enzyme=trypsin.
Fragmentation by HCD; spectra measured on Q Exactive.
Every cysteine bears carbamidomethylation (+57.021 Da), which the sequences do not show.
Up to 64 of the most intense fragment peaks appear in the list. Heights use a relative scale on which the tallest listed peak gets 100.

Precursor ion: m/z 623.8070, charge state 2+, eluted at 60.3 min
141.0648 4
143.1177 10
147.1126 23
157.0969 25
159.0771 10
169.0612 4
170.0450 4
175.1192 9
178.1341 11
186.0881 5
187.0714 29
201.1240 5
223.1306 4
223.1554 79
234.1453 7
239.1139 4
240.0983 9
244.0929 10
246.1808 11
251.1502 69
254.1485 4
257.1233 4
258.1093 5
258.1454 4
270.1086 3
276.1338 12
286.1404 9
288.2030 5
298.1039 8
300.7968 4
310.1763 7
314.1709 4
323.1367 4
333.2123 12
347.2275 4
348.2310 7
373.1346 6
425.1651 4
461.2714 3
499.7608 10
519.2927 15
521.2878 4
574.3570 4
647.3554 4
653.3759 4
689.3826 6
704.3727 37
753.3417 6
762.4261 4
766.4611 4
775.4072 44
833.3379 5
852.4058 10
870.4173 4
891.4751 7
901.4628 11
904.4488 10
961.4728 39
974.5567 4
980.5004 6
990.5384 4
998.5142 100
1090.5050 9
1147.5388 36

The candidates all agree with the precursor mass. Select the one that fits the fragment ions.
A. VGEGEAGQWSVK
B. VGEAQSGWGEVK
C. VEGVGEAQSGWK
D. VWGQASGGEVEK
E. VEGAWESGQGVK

Pick A, VGEGEAGQWSVK. For the b and y ions, the match counts are 13 for A, 7 for B, 4 for C, 4 for D and 5 for E.

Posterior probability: 0.99
Peak labels:
- 147.1126: y1
- 157.0969: b2
- 240.0983: int. GEA-H2O
- 244.0929: int. GEG
- 246.1808: y2
- 257.1233: int. AGQ
- 258.1093: int. GEA
- 258.1454: a3
- 286.1404: b3
- 333.2123: y3
- 373.1346: int. GEGE
- 519.2927: y4
- 647.3554: y5
- 704.3727: y6
- 775.4072: y7
- 904.4488: y8
- 961.4728: y9
- 1090.5050: y10
- 1147.5388: y11